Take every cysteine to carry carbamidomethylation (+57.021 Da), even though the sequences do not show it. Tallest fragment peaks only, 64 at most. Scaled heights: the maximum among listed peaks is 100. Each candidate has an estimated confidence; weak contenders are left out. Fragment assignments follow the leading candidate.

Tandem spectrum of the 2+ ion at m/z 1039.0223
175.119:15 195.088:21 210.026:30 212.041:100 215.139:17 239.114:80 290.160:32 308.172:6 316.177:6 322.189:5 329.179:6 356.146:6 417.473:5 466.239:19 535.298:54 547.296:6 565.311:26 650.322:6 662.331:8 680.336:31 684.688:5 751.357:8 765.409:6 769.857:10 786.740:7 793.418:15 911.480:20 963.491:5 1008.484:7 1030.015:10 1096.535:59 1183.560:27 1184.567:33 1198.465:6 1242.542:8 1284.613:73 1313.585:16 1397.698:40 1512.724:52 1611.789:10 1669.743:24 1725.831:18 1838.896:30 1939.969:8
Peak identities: 175.12: y1 +R, 322.19: y2 +F, 535.30: y4 +VN, 650.32: y5 +D, 1096.54: y9, 1183.56: y10 +S, 1284.61: y11 +T, 1397.70: y12 +I, 1512.72: y13 +D, 1611.79: y14 +V, 1725.83: y15 +N, 1838.90: y16 +L, 1939.97: y17 +T, 239.11: b2 +HT, 466.24: b4 +LN, 565.31: b5 +V, 680.34: b6 +D, 793.42: b7 +I, 547.30: b5-H2O, 662.33: b6-H2O, 963.49: b9-H2O, 1030.02: prec-H2O++, 215.14: int. TL, 329.18: int. TLN, 1184.57: y10 isotope
Likeliest peptide: HTLNVDITSPTFTDVNFR (prob. 0.99)
PTMs: none; Monoisotopic mass: 2076.0276 Da; Matched intensity: 67%; Cleavages seen: 13 of 17; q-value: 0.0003; Order not fixed by the main ion series: P10-T13, V15-N16

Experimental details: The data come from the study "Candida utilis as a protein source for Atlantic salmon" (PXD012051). The sample derives from Salmo salar. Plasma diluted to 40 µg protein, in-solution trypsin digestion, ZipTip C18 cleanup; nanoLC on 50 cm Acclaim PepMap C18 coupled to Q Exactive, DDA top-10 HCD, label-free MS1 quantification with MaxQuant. The sample: material: blood plasma. The digest was prepared with trypsin. Instrument used: Q Exactive.